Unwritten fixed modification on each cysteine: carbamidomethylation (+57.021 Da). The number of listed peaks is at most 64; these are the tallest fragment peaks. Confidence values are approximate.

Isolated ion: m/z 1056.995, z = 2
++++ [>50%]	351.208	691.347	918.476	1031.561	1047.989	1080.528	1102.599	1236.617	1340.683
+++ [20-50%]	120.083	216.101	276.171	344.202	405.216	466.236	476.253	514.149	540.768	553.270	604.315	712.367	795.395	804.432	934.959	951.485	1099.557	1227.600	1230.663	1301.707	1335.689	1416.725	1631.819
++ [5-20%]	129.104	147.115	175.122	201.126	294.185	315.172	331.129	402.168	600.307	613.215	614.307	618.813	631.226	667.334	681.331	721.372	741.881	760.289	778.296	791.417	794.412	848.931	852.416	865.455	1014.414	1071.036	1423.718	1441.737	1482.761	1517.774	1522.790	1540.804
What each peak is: y1 +K at 147.115, y2 +F at 294.185, y3 +G at 351.208, y4 +D at 466.236, y5 +S at 553.270, y6 +Q at 681.331, y7 +I at 794.412, y8 +A at 865.455, y10 +FS at 1099.557, y11 +H at 1236.617, y11(2+) at 618.813, y12 +V at 1335.689, y13 +F at 1482.761, y13(2+) at 741.881, y14(2+) +V at 791.417, y15(2+) +D at 848.931, y17(2+) +GD at 934.959, b6 at 631.226, b7 +F at 778.296, y1-18 at 129.104, b5-18 at 514.149, b6-18 at 613.215, b7-18 at 760.289, prec-18(2+) at 1047.989, internal-QSD at 331.129, immonium F at 120.083
Sequence: EDGDDVFVHFSAIQSDGFK
Estimated confidence: confident, 99%
Other candidates: none close
Calculated mass: 2111.9436 Da
Matched intensity: 32%
Backbone bonds with an ion: 15 of 18
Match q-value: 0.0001
Source protein: Cold-shock protein (cspC, A0A1D2KNC0)
Position in protein: 21-39
Observed mass: 2111.975 Da
Order not shown by the fragments: E1-D2, G3-D4, F10-S11

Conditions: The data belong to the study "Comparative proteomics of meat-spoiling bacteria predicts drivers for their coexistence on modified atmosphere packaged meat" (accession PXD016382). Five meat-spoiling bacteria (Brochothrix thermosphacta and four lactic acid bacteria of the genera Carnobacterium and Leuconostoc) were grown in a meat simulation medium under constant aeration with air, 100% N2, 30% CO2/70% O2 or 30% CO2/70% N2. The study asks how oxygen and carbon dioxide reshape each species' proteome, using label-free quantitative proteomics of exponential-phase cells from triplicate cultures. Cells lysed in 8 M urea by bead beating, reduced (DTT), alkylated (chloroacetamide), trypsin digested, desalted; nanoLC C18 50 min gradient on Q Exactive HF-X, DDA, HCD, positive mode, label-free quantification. Recorded for this sample: material: bacterial cells; medium: meat simulation medium; time: exponential growth phase. Digested with trypsin. Acquired on Q Exactive HF-X with HCD.